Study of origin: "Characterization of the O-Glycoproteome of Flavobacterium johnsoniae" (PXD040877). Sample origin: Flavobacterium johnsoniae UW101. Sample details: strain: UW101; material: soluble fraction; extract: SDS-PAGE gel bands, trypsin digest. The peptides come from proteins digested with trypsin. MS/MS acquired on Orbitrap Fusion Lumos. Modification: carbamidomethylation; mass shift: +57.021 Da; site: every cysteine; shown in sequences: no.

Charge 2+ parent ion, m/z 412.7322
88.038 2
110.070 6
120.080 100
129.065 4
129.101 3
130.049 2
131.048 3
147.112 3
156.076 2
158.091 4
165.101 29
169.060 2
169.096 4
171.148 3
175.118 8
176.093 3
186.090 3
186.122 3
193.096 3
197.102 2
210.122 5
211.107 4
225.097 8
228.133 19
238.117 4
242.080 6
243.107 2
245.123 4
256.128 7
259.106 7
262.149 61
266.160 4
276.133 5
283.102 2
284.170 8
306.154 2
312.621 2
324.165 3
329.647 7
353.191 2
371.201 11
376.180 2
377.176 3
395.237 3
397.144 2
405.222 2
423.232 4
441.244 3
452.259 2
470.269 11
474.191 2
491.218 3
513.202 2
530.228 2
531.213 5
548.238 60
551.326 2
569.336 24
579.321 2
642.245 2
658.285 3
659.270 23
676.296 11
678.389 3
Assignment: (ac)-NVVVSHK
Certainty: 0.85
Alternatives: none of these (prob. 0.15)
PTMs: acetylation on the N-terminus; Calculated mass: 823.4552 Da; Bond coverage: 5 of 6; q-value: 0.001; Protein match: 30S ribosomal protein S1 (rpsA, A5FG81); Location: 190-196; Organism: Flavobacterium johnsoniae; Residues whose order the peaks leave open: N1-V2
Peak annotations: 110.07 imm. H, 129.07 a1, 129.10 y1-H2O, 147.11 y1, 228.13 a2, 238.12 b2-H2O, 256.13 b2, 266.16 y2-H2O, 284.17 y2, 353.19 y3-H2O, 371.20 y3, 452.26 y4-H2O, 470.27 y4, 551.33 y5-H2O, 569.34 y5